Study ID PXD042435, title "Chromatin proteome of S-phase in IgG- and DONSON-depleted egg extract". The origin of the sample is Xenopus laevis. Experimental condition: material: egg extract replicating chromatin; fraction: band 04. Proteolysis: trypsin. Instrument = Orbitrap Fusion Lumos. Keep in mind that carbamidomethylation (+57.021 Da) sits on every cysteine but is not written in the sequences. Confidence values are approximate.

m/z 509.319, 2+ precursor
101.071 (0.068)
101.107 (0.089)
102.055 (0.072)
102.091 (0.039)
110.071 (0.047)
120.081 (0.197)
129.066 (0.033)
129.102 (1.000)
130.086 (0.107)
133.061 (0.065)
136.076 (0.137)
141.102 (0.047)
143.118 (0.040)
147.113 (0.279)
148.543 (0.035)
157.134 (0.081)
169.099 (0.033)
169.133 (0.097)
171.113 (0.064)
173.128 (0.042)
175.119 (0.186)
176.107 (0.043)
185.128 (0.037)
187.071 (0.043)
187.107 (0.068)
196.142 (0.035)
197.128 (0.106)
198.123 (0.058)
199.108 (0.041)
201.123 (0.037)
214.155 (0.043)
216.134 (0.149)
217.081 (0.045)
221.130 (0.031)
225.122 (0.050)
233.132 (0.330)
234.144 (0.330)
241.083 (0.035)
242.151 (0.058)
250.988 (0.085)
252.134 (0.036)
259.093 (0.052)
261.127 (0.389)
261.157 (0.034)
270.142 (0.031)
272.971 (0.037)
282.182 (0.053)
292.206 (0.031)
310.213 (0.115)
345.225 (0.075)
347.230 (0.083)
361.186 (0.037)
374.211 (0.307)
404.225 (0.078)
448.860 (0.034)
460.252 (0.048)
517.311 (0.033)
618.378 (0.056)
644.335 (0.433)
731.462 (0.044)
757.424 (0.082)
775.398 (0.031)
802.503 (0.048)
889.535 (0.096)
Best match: KSALSALISK (99%)
Modified residues: none; Elemental formula: C45H84N12O14; Calculated mass: 1016.6230 Da; Intensity explained: 36%; Observed mass: 1016.623 Da
Marked peaks: a1+ at 101.107; y1-H2O+ at 129.102; y1-NH3+ at 130.086; y1+ at 147.113; b2-H2O+ at 198.123; b2-NH3+ at 199.108; b2+ at 216.134; y2+ at 234.144; b3-NH3+ at 270.142; y3+ at 347.230; y6+ at 618.378; y7+ at 731.462; y8+ at 802.503; y9+ at 889.535